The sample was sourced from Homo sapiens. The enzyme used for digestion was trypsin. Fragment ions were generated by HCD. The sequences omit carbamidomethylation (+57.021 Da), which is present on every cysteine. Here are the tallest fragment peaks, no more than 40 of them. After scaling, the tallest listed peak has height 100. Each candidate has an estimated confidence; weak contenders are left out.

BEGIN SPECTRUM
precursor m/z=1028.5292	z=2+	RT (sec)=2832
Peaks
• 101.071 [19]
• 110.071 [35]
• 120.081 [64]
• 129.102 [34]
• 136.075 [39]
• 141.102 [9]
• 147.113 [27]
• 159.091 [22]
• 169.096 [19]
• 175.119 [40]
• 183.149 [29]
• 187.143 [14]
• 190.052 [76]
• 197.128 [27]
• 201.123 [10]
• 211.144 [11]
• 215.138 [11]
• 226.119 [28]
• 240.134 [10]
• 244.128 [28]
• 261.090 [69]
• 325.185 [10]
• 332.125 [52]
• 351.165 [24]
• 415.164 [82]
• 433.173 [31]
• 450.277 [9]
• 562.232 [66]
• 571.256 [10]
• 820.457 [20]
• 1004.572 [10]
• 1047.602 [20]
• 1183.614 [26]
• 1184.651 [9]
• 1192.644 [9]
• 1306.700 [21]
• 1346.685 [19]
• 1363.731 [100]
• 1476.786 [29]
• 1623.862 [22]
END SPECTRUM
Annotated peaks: 175.12 y1, 450.28 y3, 820.46 y6, 1004.57 y8, 1192.64 y10, 1306.70 y11, 1363.73 y12, 1476.79 y13, 1623.86 y14, 190.05 b1, 261.09 b2, 332.13 b3, 433.17 b4, 1346.69 y12-NH3, 415.16 b4-H2O, 562.23 b5-H2O, 226.12 int(AAT-H2O), 244.13 int(AAT), 101.07 immonium Q, 120.08 immonium F
Possible identities: {"(ac)-M(ox)AATFIGNSTAIQELFKR": 0.99}
Elemental formula: C91H146N24O28S
Theoretical neutral mass: 2055.0459 Da
Backbone bonds with an ion: 12 of 17
Order taken from the database: S9-T10, A11-I12, Q13-L15, F16-K17